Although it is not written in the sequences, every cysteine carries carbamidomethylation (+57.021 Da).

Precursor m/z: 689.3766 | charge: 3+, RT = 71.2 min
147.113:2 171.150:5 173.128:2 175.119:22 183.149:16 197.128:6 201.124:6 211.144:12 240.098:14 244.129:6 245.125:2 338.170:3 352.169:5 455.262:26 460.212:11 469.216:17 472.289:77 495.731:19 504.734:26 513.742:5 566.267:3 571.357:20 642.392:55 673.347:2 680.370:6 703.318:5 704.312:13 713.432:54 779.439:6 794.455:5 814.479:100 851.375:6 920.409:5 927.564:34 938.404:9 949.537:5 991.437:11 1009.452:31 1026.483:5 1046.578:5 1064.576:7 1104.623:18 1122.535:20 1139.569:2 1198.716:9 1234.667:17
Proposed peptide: QQVNNHFSAIITAAVPLSR
Match confidence: 99%
Mods: none
Chemical formula: C91H148N28O27
Theoretical neutral mass: 2065.1069 Da
Precursor error: +0.5 ppm
Intensity explained: 82%
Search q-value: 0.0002
Residues whose order the peaks leave open: Q1-F7, S8-A9, P16-S18
Ions assigned:
| m/z | ion |
|---|---|
| 173.128 | internal LS-CO |
| 175.119 | y1 |
| 183.149 | internal PL-CO |
| 197.128 | internal VP |
| 201.124 | internal LS |
| 211.144 | internal PL |
| 240.098 | b2-NH3 |
| 244.129 | internal TAA |
| 245.125 | y2-NH3 |
| 352.169 | b6-H2O++ |
| 455.262 | y4-NH3 |
| 469.216 | b8-H2O++ |
| 472.289 | y4 |
| 504.734 | b9-H2O++ |
| 513.742 | b9++ |
| 566.267 | b5-H2O |
| 571.357 | y5 |
| 642.392 | y6 |
| 704.312 | b6-NH3 |
| 713.432 | y7 |
| 814.479 | y8 |
| 851.375 | b7-NH3 |
| 927.564 | y9 |
| 938.404 | b8-NH3 |
| 1009.452 | b9-NH3 |
| 1026.483 | b9 |
| 1122.535 | b10-NH3 |
| 1139.569 | b10 |
| 1198.716 | y12 |

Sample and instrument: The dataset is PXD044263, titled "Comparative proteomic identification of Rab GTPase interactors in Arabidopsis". Origin (species): Arabidopsis thaliana. Conditions of this sample: strain: Col-0; material: roots; treatment: naphthyl acetic acid; dose: 5 µM; time: 3 days after treatment (17 days growth); medium: 0.3x Murashige and Skoog, 1% sucrose, liquid; extract: anti-GFP co-immunoprecipitation of crosslinked microsomes. Digestion: trypsin. Instrument: Q Exactive.